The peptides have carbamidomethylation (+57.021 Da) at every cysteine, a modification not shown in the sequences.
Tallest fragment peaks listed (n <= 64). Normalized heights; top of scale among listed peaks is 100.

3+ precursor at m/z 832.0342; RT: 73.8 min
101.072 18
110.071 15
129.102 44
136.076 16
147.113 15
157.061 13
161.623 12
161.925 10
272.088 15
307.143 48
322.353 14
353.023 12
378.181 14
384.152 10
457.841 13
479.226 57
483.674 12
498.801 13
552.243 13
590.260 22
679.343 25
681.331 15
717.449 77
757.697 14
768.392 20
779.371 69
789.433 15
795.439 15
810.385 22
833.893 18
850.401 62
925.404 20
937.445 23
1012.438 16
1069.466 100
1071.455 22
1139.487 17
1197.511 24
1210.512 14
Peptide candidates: {"KGGSYSQAASSDSAQGSDMSLTACK": "99%"}
Modified residues: only the fixed ones
Precursor error: +2.4 ppm
Bond coverage: 14 of 24
Ions assigned: y1 = 147.113 | y2 = 307.143 | y3 = 378.181 | y4 = 479.226 | y6 = 679.343 | y7 = 810.385 | y8 = 925.404 | y9 = 1012.438 | y10 = 1069.466 | y11 = 1197.511 | b8 = 779.371 | b9 = 850.401 | b10 = 937.445 | b12 = 1139.487 | y1-H2O = 129.102 | y11-H2O++ = 590.260 | imm. Q = 101.072 | imm. Y = 136.076

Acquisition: The sample is from Homo sapiens. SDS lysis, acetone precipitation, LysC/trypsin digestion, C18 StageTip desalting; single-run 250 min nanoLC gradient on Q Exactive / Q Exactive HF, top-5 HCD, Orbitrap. MS/MS fragmentation: HCD.